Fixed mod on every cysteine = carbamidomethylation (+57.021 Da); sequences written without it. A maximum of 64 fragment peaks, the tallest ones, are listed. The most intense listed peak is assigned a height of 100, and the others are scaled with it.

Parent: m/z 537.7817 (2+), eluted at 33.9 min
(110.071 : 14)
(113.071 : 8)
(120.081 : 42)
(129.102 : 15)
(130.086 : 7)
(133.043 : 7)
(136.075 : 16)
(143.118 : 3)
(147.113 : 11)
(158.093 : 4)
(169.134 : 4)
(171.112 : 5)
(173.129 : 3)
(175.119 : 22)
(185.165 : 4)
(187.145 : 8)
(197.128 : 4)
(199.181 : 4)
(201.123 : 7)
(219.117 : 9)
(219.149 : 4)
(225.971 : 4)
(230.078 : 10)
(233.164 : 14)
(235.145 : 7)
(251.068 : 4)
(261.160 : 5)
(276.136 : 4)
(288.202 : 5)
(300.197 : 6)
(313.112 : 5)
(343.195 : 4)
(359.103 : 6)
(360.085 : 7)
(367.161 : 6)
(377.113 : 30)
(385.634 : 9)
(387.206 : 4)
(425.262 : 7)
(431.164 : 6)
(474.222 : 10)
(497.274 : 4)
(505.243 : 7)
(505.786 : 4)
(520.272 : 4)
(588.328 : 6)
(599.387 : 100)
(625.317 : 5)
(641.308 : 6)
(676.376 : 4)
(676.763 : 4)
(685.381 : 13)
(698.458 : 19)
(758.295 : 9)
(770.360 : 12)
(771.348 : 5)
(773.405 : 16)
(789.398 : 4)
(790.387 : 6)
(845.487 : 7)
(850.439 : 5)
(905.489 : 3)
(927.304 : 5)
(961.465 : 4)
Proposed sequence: DNM[Oxidation]VPTLLR - very likely, 90%
Mods: oxidation on M3
Elemental formula: C45H79N13O15S
Error: -4.7 ppm
Species: Scophthalmus maximus
Residues whose order the peaks leave open: D1-N2, P5-L7
Assignments:
599.387,y5
377.113,b3
175.119,y1
698.458,y6
230.078,b2
360.085,b3-NH3
845.487,y7
359.103,b3-H2O
300.197,y5++
288.202,y2
313.112,b3-CH4SO
505.786,parent-CH4SO++
158.093,y1-NH3

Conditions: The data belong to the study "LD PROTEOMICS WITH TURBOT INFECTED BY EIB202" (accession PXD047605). The origin of the sample is Scophthalmus maximus. Sample conditions: material: liver lipid droplets; time: 48 hours post-injection; treatment: PBS injection (control). Protease for the digest: trypsin. The mass spectrometer used was Q Exactive HF, with HCD as the fragmentation method.